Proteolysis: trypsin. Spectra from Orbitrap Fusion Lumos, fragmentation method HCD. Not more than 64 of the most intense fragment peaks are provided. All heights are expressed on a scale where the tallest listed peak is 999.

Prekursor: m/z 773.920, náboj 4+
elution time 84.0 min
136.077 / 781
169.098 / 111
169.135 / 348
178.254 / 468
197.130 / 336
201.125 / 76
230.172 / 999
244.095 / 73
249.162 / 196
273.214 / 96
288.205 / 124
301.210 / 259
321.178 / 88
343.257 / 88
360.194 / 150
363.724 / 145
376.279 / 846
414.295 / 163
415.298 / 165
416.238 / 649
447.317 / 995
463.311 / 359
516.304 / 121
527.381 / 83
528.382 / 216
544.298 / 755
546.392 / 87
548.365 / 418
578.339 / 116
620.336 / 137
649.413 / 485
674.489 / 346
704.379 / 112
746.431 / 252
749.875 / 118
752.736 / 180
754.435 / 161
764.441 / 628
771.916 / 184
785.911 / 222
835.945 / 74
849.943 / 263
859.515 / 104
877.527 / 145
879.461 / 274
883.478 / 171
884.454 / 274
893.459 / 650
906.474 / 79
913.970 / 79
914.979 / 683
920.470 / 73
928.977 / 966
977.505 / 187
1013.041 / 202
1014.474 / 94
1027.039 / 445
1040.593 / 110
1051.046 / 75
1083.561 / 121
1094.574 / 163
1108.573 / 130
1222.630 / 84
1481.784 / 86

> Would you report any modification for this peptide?
Yes. To report: a TMT 6/10/11-plex tag on the N-terminus and a TMT 6/10/11-plex tag on K24.

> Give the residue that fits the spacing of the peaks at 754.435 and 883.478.
A difference of 129.043 is observed; it matches glutamate (E), residue mass 129.043.

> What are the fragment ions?
mz,ion
136.077,immonium Y
169.098,internal PA
169.135,internal PV-CO
197.130,internal PV
230.172,whole tag
244.095,internal DQ
273.214,a1
301.210,b1
360.194,internal PVY
376.279,y1
416.238,b2
447.317,y2
516.304,a3
544.298,b3
548.365,y3
620.336,b9++
649.413,y4
704.379,b11++
746.431,y5-H2O
754.435,b5
764.441,y5
785.911,b12++
849.943,b13++
859.515,y6-H2O
877.527,y6
883.478,b6
884.454,b14-H2O++
893.459,b14++
920.470,b15-NH3++
928.977,b15++
977.505,b16++
1027.039,b17++
1040.593,y7
1083.561,b8
1108.573,b18++
1222.630,b20++

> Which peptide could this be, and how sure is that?
(tmt)-ADQPIEAERPAYQSAPVYIDTTAK(tmt) [almost certain]